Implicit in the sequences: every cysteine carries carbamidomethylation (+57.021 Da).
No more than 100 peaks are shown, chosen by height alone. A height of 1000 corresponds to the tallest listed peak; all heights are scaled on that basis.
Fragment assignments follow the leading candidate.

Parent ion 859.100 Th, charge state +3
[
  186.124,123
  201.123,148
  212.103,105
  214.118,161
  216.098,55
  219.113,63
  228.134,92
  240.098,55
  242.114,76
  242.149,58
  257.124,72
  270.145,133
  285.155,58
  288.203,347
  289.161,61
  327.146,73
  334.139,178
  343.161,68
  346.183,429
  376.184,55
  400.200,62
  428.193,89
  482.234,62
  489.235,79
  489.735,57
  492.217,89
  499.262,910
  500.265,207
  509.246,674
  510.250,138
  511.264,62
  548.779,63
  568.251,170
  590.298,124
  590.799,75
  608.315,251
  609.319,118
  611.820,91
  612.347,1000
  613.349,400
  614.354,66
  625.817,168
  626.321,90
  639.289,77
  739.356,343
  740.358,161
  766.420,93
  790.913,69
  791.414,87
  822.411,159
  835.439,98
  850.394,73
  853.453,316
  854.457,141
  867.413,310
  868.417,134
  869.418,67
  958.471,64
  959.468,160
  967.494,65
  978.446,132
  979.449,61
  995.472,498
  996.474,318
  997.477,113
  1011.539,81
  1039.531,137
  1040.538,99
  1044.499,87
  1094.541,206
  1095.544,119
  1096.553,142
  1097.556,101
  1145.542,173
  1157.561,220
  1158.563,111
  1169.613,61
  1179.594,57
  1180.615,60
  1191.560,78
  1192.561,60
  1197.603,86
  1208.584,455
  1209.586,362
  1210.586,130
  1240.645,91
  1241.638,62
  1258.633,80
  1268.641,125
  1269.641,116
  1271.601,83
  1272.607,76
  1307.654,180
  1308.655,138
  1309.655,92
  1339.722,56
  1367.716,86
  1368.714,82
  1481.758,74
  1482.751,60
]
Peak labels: 186.124 VN-CO internal | 214.118 VN internal | 228.134 LN internal | 242.114 PGS internal | 257.124 QQ internal | 285.155 AVN internal | 289.161 y2 | 343.161 LND internal | 346.183 y3 | 428.193 PGSW internal | 482.234 b4-NH3 | 492.217 y4-NH3 | 499.262 b4 | 500.265 b4 isotope | 509.246 y4 | 510.250 y4 isotope | 511.264 b9-H2O²⁺ | 548.779 b10²⁺ | 590.298 b11-H2O²⁺ | 590.799 b11-H2O²⁺ isotope | 608.315 y5 | 609.319 y5 isotope | 612.347 b5 | 613.349 b5 isotope | 614.354 b5 2nd isotope | 625.817 b12-H2O²⁺ | 626.321 b12-H2O²⁺ isotope | 739.356 y6 | 740.358 y6 isotope | 766.420 b7 | 790.913 b15²⁺ | 791.414 b15²⁺ isotope | 835.439 b8-H2O | 850.394 y7-NH3 | 853.453 b8 | 854.457 b8 isotope | 867.413 y7 | 868.417 y7 isotope | 869.418 y7 2nd isotope | 978.446 y8-NH3 | 979.449 y8-NH3 isotope | 995.472 y8 | 996.474 y8 isotope | 997.477 y8 2nd isotope | 1011.539 a9 | 1039.531 b9 | 1040.538 b9 isotope | 1094.541 y9 | 1095.544 y9 isotope | 1096.553 b10 | 1097.556 b10 isotope | 1169.613 a11 | 1179.594 b11-H2O | 1191.560 y10-NH3 | 1192.561 y10-NH3 isotope | 1197.603 b11 | 1208.584 y10 | 1209.586 y10 isotope | 1210.586 y10 2nd isotope | 1240.645 a12 | 1241.638 a12 isotope | 1268.641 b12 | 1269.641 b12 isotope | 1307.654 y11 | 1308.655 y11 isotope | 1309.655 y11 2nd isotope | 1367.716 b13 | 1368.714 b13 isotope | 1481.758 b14 | 1482.751 b14 isotope
Peptide: RLNDIPGSWGTAVNVQQMVYGNR (confidence 99%)
Theoretical neutral mass: 2574.2761 Da
Explained intensity: 79%
Bonds covered: 17 of 22
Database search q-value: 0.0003
Neutral mass: 2574.278 Da

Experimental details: The sample was digested using trypsin. Fragment spectra were generated by HCD and measured on Q Exactive.